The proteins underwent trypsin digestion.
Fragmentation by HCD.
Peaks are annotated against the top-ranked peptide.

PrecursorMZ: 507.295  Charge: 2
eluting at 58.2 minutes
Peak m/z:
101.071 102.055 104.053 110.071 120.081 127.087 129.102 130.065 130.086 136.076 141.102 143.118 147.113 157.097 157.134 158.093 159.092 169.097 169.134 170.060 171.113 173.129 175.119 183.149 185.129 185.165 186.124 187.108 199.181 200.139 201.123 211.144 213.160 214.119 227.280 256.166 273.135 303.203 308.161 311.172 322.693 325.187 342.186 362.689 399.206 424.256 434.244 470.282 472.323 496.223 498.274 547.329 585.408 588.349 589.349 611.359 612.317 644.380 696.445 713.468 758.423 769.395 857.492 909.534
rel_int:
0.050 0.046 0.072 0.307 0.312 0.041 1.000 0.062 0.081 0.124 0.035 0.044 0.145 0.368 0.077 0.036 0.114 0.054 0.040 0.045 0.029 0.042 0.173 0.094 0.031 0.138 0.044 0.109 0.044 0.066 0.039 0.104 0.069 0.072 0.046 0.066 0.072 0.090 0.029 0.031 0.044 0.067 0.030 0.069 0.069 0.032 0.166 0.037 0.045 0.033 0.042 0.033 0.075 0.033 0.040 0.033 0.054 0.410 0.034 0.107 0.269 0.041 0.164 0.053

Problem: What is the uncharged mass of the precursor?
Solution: 1012.575 Da. Working: subtract the proton mass 1.00728 from the m/z, then multiply by 2.

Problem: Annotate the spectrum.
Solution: [(147.11, "y1"), (303.20, "y3"), (434.24, "y4"), (547.33, "y5"), (644.38, "y6"), (322.69, "y6 2+"), (758.42, "y7"), (857.49, "y8"), (157.10, "b1"), (256.17, "b2"), (130.09, "y1-NH3"), (129.10, "a1"), (183.15, "internal PI-CO"), (186.12, "internal VN-CO"), (211.14, "internal PI"), (214.12, "internal VN"), (311.17, "internal VNP"), (325.19, "internal NPI"), (342.19, "internal PIM"), (399.21, "internal PIMG"), (424.26, "internal VNPI"), (498.27, "internal PIMGV"), (104.05, "Imm-M")]

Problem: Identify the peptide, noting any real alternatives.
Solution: (+43.01)-IVNPIMGVK (prob. 90%)

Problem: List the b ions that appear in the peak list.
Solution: b1 and b2.

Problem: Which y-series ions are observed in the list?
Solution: y1, y3, y4, y5, y6, y7 and y8.

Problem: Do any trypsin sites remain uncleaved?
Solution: It has none.

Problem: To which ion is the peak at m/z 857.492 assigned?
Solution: At m/z 857.492: y8, corresponding to the last 8 residues (VNPIMGVK), charge 1+.